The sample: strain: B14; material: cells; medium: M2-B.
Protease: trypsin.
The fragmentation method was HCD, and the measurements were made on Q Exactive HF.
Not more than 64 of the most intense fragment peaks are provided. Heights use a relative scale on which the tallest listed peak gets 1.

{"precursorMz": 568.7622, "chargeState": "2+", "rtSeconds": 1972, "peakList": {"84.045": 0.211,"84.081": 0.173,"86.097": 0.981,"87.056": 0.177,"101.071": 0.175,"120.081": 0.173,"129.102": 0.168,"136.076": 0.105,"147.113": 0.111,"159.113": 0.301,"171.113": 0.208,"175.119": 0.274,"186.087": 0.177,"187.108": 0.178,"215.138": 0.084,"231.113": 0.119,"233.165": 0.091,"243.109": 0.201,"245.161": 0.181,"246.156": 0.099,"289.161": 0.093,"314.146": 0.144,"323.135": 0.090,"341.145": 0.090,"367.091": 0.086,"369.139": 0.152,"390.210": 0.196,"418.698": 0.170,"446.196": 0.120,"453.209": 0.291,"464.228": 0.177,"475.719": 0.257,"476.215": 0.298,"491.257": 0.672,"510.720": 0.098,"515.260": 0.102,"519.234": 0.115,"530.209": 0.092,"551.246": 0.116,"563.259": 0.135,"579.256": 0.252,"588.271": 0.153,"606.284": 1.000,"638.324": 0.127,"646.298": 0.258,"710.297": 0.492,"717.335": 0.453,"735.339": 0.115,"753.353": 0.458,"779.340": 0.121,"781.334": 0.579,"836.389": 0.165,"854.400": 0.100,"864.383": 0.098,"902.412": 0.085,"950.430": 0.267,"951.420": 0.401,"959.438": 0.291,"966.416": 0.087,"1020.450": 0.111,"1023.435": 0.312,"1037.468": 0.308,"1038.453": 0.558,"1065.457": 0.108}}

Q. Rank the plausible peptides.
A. IGGQAMDAM(ox)AR
Confidence: confident, 98%

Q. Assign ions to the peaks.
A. 175.119 = y1, 246.156 = y2, 464.228 = y4, 579.256 = y5, 710.297 = y6, 781.334 = y7, 966.416 = y9, 1023.435 = y10, 171.113 = b2, 515.260 = y5-64, 646.298 = y6-64, 717.335 = y7-64, 446.196 = y8-18(2+), 902.412 = y9-64, 959.438 = y10-64, 243.109 = GGQ internal, 314.146 = GGQA internal, 84.045 = imm Q-17, 86.097 = imm L/I, 101.071 = imm Q

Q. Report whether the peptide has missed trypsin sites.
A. The peptide contains none.

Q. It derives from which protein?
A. ATP synthase subunit c (atpE, D8DW40), residues 34 to 44.

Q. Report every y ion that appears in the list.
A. y1, y2, y4, y5, y6, y7, y9 and y10.